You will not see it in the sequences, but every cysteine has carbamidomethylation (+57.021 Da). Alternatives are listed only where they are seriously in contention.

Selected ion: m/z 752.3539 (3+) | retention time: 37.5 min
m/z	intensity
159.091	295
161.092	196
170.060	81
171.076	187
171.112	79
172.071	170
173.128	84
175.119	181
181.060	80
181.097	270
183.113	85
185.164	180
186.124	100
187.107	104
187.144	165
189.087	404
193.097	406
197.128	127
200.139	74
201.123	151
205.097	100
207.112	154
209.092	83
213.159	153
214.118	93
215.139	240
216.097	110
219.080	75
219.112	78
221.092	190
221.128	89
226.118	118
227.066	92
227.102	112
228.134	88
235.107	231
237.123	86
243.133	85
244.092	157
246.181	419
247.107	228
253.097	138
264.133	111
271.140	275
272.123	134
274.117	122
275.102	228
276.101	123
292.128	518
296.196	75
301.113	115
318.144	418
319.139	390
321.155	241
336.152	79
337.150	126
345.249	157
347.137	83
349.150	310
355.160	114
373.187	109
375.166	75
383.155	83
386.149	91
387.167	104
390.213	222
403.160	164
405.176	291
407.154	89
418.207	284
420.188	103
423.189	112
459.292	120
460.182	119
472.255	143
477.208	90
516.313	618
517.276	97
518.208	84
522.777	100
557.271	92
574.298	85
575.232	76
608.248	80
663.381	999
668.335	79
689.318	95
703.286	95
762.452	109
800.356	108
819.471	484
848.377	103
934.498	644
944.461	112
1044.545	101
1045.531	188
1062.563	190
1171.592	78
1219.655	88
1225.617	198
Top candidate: STFSMGAGYQYQDGVFGNVVK, probability 0.99
Formula: C101H147N25O32S | Intensity explained: 50% | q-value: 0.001
Interpreted peaks: 246.181 (y2), 345.249 (y3), 173.128 (y3^2), 459.292 (y4), 516.313 (y5), 663.381 (y6), 762.452 (y7), 819.471 (y8), 934.498 (y9), 1062.563 (y10), 1225.617 (y11), 189.087 (b2), 336.152 (b3), 423.189 (b4), 1044.545 (y10-H2O), 1045.531 (y10-NH3), 522.777 (y10-H2O^2), 668.335 (y12-H2O^2), 171.076 (b2-H2O), 318.144 (b3-H2O), 405.176 (b4-H2O), 161.092 (a2), 271.140 (int GNV), 272.123 (int DGV), 276.101 (int SMG), 292.128 (int AGY), 301.113 (int QDG), 319.139 (int FGN), 347.137 (int SMGA), 349.150 (int GYQ), 407.154 (int YQD), 418.207 (int VFGN), 420.188 (int QYQ)

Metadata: Protease for the digest: trypsin. For these measurements the instrument was Q Exactive and fragmentation was done by HCD.